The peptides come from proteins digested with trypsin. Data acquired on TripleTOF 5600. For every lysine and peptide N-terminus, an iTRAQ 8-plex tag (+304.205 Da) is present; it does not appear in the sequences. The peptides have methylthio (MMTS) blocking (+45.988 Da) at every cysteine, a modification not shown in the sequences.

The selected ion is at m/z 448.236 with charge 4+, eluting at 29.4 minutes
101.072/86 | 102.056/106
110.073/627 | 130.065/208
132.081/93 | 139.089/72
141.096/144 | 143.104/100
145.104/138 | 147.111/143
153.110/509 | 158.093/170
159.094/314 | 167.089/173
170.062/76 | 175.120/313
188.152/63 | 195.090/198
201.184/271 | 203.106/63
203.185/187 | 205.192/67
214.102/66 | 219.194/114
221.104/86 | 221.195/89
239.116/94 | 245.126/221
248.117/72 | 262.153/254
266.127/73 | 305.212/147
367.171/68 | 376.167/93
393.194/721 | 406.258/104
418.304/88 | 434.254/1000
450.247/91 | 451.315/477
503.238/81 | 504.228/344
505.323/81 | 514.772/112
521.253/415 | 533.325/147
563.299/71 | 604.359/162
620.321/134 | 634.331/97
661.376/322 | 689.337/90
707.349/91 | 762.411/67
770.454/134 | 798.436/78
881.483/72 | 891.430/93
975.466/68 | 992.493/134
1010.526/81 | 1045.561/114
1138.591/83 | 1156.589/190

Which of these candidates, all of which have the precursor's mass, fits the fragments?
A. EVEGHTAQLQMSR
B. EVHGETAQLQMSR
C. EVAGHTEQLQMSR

(C)
The counts of b and y ions that match are 9 for A, 9 for B and 15 for C.

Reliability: very high, 99%
Peak labels:
175.12: y1
262.15: y2
393.19: y3
521.25: y4
634.33: y5
891.43: y7
992.49: y8
434.25: b1
533.33: b2
604.36: b3
661.38: b4
798.44: b5
450.25: b6^2
514.77: b7^2
1156.59: b8
158.09: y1-NH3
245.13: y2-NH3
376.17: y3-NH3
503.24: y4-H2O
504.23: y4-NH3
975.47: y8-NH3
881.48: b6-H2O
1010.53: b7-H2O
1138.59: b8-H2O
406.26: a1
505.32: a2
195.09: int. GH
266.13: int. AGH
367.17: int. AGHT
101.07: Q immonium
102.06: E immonium
110.07: H immonium
305.21: tag ion